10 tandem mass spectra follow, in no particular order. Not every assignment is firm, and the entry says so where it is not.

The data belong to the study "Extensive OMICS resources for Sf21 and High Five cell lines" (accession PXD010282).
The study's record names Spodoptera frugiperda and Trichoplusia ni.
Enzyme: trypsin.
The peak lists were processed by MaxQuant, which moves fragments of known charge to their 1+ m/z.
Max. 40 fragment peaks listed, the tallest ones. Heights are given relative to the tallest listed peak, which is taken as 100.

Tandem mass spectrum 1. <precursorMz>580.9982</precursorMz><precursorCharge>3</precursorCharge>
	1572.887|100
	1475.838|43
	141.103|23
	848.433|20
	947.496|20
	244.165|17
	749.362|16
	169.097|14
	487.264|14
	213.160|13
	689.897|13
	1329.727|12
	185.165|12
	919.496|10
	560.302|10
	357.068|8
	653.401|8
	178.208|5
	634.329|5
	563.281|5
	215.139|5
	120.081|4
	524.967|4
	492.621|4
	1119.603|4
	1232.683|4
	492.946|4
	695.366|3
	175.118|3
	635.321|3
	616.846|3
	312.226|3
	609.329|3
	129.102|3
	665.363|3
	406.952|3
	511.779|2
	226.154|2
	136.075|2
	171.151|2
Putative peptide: APPPPLRFPN(deam)AQPLPK - 75%
Fragment assignments: 244.165 y2, 653.401 y6, 689.897 y12++, 1475.838 y13, 492.621 y13+++, 1572.887 y14, 524.967 y14+++, 169.097 b2, 129.102 y1-H2O, 226.154 y2-H2O, 141.103 a2, 120.081 Imm-F

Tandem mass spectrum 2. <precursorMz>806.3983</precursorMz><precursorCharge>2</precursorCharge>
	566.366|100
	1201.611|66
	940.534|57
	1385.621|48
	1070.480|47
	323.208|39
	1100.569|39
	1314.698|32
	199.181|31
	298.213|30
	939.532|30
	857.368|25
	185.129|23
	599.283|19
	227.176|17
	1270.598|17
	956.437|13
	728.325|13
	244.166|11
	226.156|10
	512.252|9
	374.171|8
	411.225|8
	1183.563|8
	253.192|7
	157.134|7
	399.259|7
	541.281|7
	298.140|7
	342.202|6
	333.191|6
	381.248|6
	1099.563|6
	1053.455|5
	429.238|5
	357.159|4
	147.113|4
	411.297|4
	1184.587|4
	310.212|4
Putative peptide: LLDSINVEESYW(ox)K - 55%
Fragment assignments: 147.113 y1, 512.252 y3, 599.283 y4, 728.325 y5, 857.368 y6, 956.437 y7, 1070.480 y8, 1183.563 y9, 1270.598 y10, 1385.621 y11, 227.176 b2, 342.202 b3, 429.238 b4, 1053.455 y8-NH3, 411.225 b4-H2O, 199.181 a2

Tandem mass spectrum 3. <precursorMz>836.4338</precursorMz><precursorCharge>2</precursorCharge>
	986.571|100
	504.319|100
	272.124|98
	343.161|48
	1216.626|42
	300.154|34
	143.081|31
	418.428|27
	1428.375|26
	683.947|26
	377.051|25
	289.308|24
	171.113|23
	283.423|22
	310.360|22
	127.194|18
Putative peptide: (carb)-VEALDDPNVTAPFLK - 40%
Fragment assignments: 504.319 y4, 986.571 y9, 1216.626 y11, 143.081 b1, 272.124 b2, 343.161 b3, 300.154 internal ALD

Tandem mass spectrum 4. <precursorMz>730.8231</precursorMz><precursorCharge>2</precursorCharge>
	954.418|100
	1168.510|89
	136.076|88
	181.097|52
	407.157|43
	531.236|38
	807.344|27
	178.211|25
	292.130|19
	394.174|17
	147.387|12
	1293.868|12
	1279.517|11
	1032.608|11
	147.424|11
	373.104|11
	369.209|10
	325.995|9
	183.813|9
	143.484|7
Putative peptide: YQDVFFEHC(cam)SK picked at isotope +1 - 99%
Modified residues: carbamidomethylation on C9 | Protein match: Proteasome-associated protein ECM29 homolog (LOC113495072, A0A7E5VME0)
Fragment assignments: 394.174 y3, 531.236 y4, 807.344 y6, 954.418 y7, 1168.510 y9, 292.130 b2, 407.157 b3, 136.076 Imm-Y

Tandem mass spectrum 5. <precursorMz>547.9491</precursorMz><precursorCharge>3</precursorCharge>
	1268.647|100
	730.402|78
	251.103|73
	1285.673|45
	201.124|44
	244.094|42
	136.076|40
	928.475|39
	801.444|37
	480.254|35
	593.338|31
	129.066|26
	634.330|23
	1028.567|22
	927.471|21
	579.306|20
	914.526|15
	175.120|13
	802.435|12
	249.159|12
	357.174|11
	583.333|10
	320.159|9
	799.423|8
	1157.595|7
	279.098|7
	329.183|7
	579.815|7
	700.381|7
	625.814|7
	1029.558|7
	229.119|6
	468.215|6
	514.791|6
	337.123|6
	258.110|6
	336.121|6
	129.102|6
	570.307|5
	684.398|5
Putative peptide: GADIQENLAHITGFR - 99%
Modified residues: none | Precursor mass error: -1.0 ppm | Protein match: Glutaredoxin-2, mitochondrial (LOC113492949, A0A7E5VE04) | Cleavage: one end was not made by the enzyme
Fragment assignments: 175.120 y1, 480.254 y4, 593.338 y5, 730.402 y6, 801.444 y7, 914.526 y8, 1028.567 y9, 514.791 y9++, 1157.595 y10, 579.306 y10++, 1285.673 y11, 129.066 b2, 244.094 b3, 357.174 b4, 570.307 y10-H2O++, 1268.647 y11-NH3, 634.330 y11-H2O++, 468.215 b5-NH3, 329.183 a4, 201.124 internal DI-CO, 229.119 internal DI, 258.110 internal QE

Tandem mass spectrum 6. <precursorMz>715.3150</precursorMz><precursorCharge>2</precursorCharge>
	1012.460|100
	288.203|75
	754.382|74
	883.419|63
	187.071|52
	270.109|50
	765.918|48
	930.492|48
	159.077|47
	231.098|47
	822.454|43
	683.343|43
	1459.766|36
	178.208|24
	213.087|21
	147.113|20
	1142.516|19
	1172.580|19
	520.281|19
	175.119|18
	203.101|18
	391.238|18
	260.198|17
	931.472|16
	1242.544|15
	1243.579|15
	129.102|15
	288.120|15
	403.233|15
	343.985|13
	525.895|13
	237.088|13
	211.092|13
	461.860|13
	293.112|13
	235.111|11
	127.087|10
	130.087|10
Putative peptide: DATEEEAYEMLK picked at isotope +1 - 99%
Modified residues: none | Protein match: Proteasome subunit beta (LOC113495660, A0A7E5VPQ2)
Fragment assignments: 147.113 y1, 260.198 y2, 391.238 y3, 520.281 y4, 683.343 y5, 754.382 y6, 883.419 y7, 1012.460 y8, 1242.544 y10, 187.071 b2, 288.120 b3, 129.102 y1-H2O, 130.087 y1-NH3, 270.109 b3-H2O, 159.077 a2, 203.101 internal TE-CO, 213.087 internal TE-H2O, 231.098 internal TE, 293.112 internal YE

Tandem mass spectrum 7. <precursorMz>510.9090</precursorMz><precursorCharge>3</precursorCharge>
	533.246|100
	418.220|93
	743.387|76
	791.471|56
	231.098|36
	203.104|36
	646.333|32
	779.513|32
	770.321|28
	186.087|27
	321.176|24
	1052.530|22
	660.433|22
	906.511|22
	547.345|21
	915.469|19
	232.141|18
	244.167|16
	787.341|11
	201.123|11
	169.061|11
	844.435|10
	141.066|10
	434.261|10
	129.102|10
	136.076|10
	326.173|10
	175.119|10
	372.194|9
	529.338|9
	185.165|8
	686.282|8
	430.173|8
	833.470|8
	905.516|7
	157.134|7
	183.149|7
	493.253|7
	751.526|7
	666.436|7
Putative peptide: ANYEHATPLDWGR picked at isotope +1 - 99%
Modified residues: none | Protein match: Leishmanolysin-like peptidase (LOC113508947, A0A7E5X411)
Fragment assignments: 175.119 y1, 232.141 y2, 418.220 y3, 533.246 y4, 646.333 y5, 743.387 y6, 372.194 y6++, 844.435 y7, 915.469 y8, 1052.530 y9, 186.087 b2, 686.282 b6, 787.341 b7, 169.061 b2-NH3, 770.321 b7-NH3, 326.173 internal PLD, 430.173 internal YEH, 136.076 Imm-Y

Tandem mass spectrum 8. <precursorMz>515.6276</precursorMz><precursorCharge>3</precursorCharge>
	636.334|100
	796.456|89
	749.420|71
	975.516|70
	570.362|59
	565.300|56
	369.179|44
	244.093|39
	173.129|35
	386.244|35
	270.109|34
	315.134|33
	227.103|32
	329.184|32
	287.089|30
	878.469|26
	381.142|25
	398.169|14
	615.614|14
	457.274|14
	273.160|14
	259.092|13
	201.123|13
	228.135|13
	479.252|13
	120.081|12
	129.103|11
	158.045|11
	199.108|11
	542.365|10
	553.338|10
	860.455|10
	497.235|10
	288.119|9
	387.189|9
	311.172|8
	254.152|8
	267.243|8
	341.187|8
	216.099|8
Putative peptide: KISQLPELASW(diox)IK - 85%
Modified residues: dioxidation on W11 | Precursor mass error: -0.0 ppm | Protein match: Farnesyl pyrophosphate synthase (LOC113504364, A0A7E5WP20)
Fragment assignments: 565.300 y4, 636.334 y5, 749.420 y6, 878.469 y7, 975.516 y8, 457.274 b4, 570.362 b5, 796.456 b7, 129.103 y1-H2O, 860.455 y7-H2O, 479.252 y8-H2O++, 553.338 b5-NH3, 542.365 a5, 173.129 internal IS-CO, 199.108 internal PE-CO, 201.123 internal IS, 216.099 internal SQ, 227.103 internal PE, 311.172 internal ISQ-H2O, 329.184 internal ISQ

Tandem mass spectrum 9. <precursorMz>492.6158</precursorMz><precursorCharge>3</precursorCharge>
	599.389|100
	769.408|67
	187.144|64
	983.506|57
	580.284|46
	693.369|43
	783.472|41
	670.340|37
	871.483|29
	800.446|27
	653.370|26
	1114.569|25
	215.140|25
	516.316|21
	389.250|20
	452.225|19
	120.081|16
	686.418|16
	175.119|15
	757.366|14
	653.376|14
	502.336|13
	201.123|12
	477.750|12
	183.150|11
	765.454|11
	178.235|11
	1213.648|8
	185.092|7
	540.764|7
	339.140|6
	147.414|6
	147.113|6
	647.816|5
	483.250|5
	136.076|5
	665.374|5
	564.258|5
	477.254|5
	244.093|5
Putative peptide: NSHLQLPSPIITR - 99%
Modified residues: none | Precursor mass error: -0.0 ppm | Protein match: Cold shock domain-containing protein CG9705 (LOC113501984, A0A7E5WG70) | Cleavage: one end was not made by the enzyme
Fragment assignments: 175.119 y1, 389.250 y3, 502.336 y4, 599.389 y5, 686.418 y6, 783.472 y7, 339.140 b3, 452.225 b4, 580.284 b5, 693.369 b6, 765.454 y7-H2O, 665.374 a6

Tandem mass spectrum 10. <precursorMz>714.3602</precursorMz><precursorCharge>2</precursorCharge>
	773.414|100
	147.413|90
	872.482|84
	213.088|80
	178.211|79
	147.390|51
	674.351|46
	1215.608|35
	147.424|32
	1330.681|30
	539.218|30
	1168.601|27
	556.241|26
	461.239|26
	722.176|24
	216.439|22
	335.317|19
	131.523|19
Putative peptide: PDASNAVVNVGGAEK - 90%
Modified residues: none | Precursor mass error: +0.4 ppm | Protein match: Malate dehydrogenase (LOC113497832, A0A7E5VZ65) | Cleavage: one end was not made by the enzyme
Fragment assignments: 461.239 y5, 674.351 y7, 773.414 y8, 872.482 y9, 1330.681 y14, 213.088 b2, 556.241 b6, 539.218 b6-NH3